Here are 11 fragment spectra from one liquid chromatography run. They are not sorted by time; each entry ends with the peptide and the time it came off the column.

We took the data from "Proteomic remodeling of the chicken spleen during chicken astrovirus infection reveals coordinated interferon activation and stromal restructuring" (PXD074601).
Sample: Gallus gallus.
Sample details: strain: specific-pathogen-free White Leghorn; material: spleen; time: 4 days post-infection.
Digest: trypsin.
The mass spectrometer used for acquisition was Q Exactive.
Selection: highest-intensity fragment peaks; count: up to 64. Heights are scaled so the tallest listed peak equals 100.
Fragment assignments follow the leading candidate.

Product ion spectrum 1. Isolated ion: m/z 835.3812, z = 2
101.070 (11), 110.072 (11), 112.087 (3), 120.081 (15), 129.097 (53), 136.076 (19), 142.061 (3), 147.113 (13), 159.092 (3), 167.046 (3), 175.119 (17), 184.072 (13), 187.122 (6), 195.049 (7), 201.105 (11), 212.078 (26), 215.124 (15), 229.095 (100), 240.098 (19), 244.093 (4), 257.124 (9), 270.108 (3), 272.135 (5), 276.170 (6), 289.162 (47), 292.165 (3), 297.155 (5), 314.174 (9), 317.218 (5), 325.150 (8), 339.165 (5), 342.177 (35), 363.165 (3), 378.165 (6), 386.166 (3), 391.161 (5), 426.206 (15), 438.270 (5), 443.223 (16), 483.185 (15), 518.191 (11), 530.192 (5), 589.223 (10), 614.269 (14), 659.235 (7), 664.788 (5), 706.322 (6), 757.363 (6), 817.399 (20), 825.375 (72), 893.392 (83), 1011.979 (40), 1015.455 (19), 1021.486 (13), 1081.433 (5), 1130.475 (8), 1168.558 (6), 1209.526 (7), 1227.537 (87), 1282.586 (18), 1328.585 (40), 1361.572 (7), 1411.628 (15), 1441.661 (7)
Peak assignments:
136.076	immonium Y
147.113	y1
229.095	b2
270.108	internal PDG
325.150	b3-NH3
342.177	b3
438.270	y3
443.223	b4
530.192	internal PDGME
614.269	y10++
659.235	internal PDGMEE
664.788	y11++
1015.455	y8
1130.475	y9
1209.526	y10-H2O
1227.537	y10
1328.585	y11
1441.661	y12
Peptide call: NNITPDGMEEMYKK
Conf.: secure
Other candidates: none close
Eluted at 66.4 min

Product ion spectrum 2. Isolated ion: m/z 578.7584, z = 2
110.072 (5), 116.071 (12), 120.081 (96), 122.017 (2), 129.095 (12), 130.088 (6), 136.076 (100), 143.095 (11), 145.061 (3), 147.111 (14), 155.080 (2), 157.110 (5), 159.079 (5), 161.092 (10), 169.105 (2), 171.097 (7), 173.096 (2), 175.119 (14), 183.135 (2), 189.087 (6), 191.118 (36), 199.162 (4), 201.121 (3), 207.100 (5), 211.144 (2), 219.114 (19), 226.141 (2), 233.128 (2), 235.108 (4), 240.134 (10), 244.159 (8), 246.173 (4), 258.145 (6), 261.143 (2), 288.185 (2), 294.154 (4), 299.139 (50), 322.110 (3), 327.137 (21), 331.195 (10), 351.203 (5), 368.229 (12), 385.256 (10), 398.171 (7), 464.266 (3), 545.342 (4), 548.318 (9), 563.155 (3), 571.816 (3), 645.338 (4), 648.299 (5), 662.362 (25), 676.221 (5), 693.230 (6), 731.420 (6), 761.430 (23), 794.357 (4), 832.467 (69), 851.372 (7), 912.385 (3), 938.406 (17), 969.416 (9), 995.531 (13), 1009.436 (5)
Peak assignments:
120.081	immonium F
130.088	y1-NH3
147.111	y1
191.118	a2
219.114	b2
794.357	y7
851.372	y8
938.406	y9
1009.436	y10
Peptide call: FASGGC[Methylthio]DNLVK
Conf.: secure
Other candidates: none close
Eluted at 75.6 min

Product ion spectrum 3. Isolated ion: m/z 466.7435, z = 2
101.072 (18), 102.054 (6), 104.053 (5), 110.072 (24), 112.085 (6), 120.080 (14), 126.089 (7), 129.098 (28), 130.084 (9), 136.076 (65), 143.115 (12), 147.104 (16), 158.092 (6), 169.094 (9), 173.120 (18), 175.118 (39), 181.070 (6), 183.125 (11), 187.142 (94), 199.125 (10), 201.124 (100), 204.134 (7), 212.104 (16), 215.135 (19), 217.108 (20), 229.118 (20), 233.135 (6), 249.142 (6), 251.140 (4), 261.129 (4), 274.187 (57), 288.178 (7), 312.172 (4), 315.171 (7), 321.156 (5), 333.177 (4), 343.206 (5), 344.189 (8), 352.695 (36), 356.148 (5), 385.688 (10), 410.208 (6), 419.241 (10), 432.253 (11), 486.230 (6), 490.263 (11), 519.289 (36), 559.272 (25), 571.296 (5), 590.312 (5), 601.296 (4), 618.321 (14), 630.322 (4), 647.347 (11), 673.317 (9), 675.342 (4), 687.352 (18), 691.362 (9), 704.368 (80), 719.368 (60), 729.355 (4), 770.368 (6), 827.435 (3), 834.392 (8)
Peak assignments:
101.072	immonium Q
112.085	immonium R-NH3
158.092	y1-NH3
175.118	y1
201.124	a2
229.118	b2
251.140	y5-H2O++
274.187	y2
315.171	y6-H2O++
432.253	y4
519.289	y5
630.322	y6-NH3
647.347	y6
704.368	y7
Peptide call: DLGQSSAVR
Conf.: secure
Other candidates: none close
Eluted at 28.1 min

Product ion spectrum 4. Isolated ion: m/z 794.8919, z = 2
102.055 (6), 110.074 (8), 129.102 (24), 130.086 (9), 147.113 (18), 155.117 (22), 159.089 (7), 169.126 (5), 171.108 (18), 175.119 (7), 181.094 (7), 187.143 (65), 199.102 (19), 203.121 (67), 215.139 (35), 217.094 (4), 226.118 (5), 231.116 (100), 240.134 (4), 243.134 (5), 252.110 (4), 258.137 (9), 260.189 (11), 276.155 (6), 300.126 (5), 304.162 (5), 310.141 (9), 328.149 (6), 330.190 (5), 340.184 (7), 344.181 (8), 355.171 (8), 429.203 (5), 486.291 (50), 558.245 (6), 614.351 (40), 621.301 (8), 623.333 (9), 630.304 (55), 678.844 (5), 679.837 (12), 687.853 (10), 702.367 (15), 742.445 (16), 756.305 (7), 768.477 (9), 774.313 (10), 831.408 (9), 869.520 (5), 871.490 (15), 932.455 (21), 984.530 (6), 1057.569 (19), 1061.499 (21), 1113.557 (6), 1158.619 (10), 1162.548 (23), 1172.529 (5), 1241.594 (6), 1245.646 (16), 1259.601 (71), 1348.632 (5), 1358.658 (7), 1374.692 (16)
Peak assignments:
102.055	immonium E
129.102	y1-H2O
130.086	y1-NH3
147.113	y1
203.121	a2
215.139	internal LE-CO
231.116	b2
243.134	internal LE
276.155	y2
310.141	internal PTE-H2O
328.149	internal PTE
340.184	internal EPL
486.291	y4
621.301	y11-H2O++
630.304	y11++
679.837	y12++
702.367	y6
831.408	y7
932.455	y8
1061.499	y9
1162.548	y10
1241.594	y11-H2O
1259.601	y11
1358.658	y12
Peptide call: VMVPTETESEPLEK
Conf.: secure
Other candidates: none close
Eluted at 67.1 min

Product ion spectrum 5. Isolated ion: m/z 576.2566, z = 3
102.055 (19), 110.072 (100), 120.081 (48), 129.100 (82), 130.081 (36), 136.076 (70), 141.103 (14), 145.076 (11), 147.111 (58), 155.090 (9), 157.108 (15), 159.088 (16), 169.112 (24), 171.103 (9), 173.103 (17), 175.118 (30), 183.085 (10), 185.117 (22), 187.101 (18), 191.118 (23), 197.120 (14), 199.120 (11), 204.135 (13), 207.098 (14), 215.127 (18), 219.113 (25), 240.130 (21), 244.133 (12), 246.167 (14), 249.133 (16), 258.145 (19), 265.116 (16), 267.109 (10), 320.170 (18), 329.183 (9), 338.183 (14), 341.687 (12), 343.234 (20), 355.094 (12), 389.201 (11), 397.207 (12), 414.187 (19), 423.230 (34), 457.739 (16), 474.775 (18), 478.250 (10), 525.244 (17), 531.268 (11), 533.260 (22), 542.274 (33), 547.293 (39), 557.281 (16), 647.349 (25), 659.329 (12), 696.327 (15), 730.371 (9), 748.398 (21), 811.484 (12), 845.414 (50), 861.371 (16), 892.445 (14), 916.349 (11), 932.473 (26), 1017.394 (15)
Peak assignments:
102.055	immonium E
110.072	immonium H
120.081	immonium F
136.076	immonium Y
147.111	y1
320.170	b5++
329.183	y3-H2O
397.207	b7-H2O++
525.244	b4-NH3
533.260	y5
542.274	b4
696.327	y6
916.349	y8
1017.394	y9
Peptide call: KFEHPATAC[Methylthio]YGEEAK
Conf.: secure
Other candidates: none close
Eluted at 43.3 min

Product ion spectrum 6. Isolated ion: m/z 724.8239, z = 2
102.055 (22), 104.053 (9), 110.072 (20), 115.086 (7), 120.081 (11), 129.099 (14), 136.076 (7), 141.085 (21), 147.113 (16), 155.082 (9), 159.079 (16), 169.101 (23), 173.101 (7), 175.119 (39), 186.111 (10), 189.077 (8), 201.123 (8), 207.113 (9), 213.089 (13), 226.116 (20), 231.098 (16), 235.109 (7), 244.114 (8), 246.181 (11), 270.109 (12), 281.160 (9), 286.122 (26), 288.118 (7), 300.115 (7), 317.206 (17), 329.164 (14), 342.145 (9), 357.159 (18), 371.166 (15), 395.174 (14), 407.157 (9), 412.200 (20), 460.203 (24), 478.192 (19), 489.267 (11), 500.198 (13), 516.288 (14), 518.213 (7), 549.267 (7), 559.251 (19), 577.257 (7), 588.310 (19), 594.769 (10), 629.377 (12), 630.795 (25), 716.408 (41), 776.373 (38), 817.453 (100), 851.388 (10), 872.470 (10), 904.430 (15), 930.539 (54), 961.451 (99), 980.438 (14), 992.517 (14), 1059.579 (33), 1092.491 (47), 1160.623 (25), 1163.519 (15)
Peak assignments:
104.053	immonium M
175.119	y1
286.122	b3
329.164	a4
357.159	b4
588.310	y6
630.795	y13++
776.373	y8
904.430	y9
961.451	y10
1092.491	y11
1163.519	y12
Peptide call: MGPAMGQGMGAGIDR
Conf.: secure
Other candidates: none close
Eluted at 67.6 min

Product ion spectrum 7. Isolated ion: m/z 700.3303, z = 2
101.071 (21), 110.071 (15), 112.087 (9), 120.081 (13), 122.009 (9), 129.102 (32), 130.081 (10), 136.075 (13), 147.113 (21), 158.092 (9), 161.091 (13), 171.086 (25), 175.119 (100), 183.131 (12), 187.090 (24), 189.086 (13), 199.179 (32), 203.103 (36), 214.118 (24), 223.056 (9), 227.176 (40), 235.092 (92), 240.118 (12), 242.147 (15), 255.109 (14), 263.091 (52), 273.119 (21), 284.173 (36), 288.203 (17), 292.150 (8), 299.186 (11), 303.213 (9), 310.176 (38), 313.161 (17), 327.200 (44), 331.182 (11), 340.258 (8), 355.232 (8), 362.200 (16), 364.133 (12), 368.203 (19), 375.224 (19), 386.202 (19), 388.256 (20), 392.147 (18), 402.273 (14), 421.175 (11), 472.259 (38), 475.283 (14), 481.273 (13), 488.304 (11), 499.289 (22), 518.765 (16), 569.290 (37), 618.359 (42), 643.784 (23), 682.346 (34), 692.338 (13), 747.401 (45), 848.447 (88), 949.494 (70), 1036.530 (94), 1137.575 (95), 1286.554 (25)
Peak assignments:
112.087	immonium R-NH3
158.092	y1-NH3
161.091	internal TS-CO
175.119	y1
189.086	internal TS
203.103	internal TT
235.092	a2
263.091	b2
303.213	y2
364.133	b3
518.765	y9++
569.290	y10++
618.359	y5
643.784	y11++
747.401	y6
848.447	y7
949.494	y8
1036.530	y9
1137.575	y10
1286.554	y11
Peptide call: LC[Methylthio]TSTTESEVKR
Conf.: secure
Other candidates: none close
Eluted at 35.5 min

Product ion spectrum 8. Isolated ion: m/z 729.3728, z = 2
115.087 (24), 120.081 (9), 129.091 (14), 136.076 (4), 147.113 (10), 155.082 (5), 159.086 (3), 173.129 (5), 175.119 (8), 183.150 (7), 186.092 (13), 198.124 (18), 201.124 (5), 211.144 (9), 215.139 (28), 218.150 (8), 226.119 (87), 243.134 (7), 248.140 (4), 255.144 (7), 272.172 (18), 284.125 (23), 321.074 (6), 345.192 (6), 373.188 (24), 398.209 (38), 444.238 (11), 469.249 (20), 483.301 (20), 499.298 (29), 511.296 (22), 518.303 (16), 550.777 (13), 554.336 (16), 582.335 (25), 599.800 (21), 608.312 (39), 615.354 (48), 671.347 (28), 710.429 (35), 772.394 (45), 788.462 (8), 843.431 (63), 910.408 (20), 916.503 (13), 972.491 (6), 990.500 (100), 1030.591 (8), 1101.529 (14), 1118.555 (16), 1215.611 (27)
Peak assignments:
120.081	immonium F
175.119	y1
183.150	internal LP-CO
198.124	internal PQ-CO
211.144	internal LP
215.139	a2
226.119	internal PQ
243.134	b2
255.144	y2-NH3
272.172	y2
373.188	internal PQF
499.298	y4
550.777	y10-H2O++
599.800	y11-NH3++
608.312	y11++
671.347	y6
772.394	y7
843.431	y8
972.491	y9-H2O
990.500	y9
1101.529	y10-NH3
1118.555	y10
1215.611	y11
Peptide call: ELPQFATGDNLPR
Conf.: secure
Other candidates: none close
Eluted at 88.7 min

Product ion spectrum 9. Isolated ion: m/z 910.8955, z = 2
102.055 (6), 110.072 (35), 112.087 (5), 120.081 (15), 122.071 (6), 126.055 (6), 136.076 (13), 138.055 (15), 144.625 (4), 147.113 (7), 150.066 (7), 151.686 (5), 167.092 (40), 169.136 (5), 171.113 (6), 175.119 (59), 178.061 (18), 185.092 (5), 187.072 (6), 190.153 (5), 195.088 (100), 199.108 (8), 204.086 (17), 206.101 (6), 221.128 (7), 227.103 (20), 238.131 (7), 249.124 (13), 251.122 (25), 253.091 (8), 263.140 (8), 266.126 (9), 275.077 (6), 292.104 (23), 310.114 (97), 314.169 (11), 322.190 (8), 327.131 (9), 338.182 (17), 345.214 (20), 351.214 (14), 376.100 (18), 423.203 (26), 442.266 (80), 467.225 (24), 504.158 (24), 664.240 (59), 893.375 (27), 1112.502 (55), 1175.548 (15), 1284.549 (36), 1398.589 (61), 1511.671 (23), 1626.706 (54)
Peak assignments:
102.055	immonium E
110.072	immonium H
112.087	immonium R-NH3
136.076	immonium Y
167.092	a2
175.119	y1
195.088	b2
253.091	internal HD
292.104	b3-H2O
310.114	b3
338.182	y2
423.203	b4
467.225	y3
1112.502	y9
1284.549	y11
1398.589	y12
1511.671	y13
1626.706	y14
Peptide call: GHDLNGDGTVSWDEYR
Conf.: secure
Other candidates: none close
Eluted at 71.2 min

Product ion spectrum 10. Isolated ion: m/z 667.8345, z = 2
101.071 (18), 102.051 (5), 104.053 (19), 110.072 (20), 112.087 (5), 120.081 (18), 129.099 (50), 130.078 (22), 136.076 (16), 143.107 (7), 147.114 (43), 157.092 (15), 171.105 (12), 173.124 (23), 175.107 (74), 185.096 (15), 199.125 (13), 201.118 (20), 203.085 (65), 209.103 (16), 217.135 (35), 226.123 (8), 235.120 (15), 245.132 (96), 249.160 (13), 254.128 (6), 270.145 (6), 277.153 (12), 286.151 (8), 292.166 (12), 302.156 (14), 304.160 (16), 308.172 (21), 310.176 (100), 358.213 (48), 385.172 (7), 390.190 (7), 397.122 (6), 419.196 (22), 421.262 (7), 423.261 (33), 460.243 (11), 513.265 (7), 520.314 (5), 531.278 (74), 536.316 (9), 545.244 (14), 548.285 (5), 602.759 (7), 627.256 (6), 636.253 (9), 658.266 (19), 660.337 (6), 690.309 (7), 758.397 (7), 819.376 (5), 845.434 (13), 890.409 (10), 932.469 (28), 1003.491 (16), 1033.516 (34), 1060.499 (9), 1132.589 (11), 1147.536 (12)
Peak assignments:
104.053	immonium M
147.114	y1
203.085	b2
302.156	b3
385.172	internal PSAE
513.265	y5-H2O
531.278	y5
758.397	y7
845.434	y8
932.469	y9
1033.516	y10
1132.589	y11
Peptide call: MAVTSSNIPSAEK
Conf.: secure
Other candidates: none close
Eluted at 48.3 min

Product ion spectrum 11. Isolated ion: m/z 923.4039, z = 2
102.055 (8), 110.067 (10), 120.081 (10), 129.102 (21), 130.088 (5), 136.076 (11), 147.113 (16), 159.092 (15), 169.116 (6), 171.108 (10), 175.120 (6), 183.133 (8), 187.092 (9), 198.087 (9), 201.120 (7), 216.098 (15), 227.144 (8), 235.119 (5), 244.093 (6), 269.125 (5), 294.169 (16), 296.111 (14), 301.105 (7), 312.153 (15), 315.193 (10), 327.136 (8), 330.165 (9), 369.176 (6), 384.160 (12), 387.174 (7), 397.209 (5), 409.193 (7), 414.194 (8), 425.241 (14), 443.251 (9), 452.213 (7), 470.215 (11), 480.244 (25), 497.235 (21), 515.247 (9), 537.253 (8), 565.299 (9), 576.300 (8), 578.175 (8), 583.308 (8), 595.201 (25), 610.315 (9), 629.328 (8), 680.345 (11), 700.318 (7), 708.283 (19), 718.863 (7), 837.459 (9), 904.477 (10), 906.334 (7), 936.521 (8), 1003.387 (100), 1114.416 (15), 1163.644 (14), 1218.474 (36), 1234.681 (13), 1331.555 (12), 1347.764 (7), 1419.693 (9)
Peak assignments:
102.055	immonium E
129.102	y1-H2O
130.088	y1-NH3
136.076	immonium Y
147.113	y1
296.111	y2
409.193	y3
414.194	b4
497.235	b5-H2O
515.247	b5
537.253	y4
595.201	internal PGC[Methylthio]YQ
610.315	b6-H2O
700.318	y5
708.283	internal PGC[Methylthio]YQI
906.334	y7
1003.387	y8
1114.416	y9-NH3
1218.474	y10
1331.555	y11
Peptide call: LGENTLSQPGC[Methylthio]YQIC[Methylthio]K
Conf.: secure
Other candidates: none close
Eluted at 117.8 min